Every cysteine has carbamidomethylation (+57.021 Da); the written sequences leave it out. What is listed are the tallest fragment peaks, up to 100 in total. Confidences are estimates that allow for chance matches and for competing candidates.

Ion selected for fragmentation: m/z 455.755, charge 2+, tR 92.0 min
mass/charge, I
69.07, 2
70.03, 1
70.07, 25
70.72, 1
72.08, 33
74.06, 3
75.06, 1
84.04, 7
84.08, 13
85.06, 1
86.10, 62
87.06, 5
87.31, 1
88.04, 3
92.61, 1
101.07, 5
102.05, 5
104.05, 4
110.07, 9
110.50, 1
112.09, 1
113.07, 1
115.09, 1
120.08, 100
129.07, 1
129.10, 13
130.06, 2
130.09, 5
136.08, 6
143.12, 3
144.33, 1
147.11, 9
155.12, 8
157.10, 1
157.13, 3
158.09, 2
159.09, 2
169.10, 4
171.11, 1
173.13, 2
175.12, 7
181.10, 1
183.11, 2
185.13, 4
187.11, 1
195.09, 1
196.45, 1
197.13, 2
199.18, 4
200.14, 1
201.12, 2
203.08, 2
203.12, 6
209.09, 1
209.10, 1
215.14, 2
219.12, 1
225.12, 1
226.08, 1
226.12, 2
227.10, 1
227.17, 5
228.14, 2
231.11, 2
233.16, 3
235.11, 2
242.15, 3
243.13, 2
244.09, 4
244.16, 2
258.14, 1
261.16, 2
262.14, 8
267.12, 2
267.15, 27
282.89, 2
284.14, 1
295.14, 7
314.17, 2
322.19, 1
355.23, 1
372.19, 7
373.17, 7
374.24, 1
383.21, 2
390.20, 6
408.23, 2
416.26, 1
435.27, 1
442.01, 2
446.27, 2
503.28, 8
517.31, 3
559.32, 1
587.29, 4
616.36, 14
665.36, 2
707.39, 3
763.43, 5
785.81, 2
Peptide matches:
- FFLIQDK - 0.99
Elemental formula: C45H67N9O11 | Theoretical neutral mass: 909.4960 Da | Intensity explained: 60% | Bond coverage: 6 of 6 | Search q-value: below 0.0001 | Organism: Sparus aurata | Neutral mass: 909.495 Da | Residues the ladder does not order: none
Peaks accounted for: 84.04 immonium Q-NH3, 84.08 immonium K-NH3, 86.10 immonium L/I, 88.04 immonium D, 101.07 immonium Q, 120.08 immonium F, 129.10 y1-H2O, 130.09 y1-NH3, 147.11 y1, 199.18 internal-LI-CO, 227.17 internal-LI, 233.16 internal-FL-CO, 242.15 internal-IQ, 244.09 internal-QD, 261.16 internal-FL, 262.14 y2, 267.15 a2, 295.14 b2, 355.23 internal-LIQ, 372.19 y3-H2O, 373.17 y3-NH3, 374.24 internal-FLI, 390.20 y3, 408.23 b3, 503.28 y4, 616.36 y5, 763.43 y6

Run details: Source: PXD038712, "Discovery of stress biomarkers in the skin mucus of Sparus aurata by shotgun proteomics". The sample was obtained from Sparus aurata. Experimental condition: material: skin mucus; treatment: repeated net-handling. Proteins were cut into peptides with trypsin. Instrument of acquisition: Q Exactive.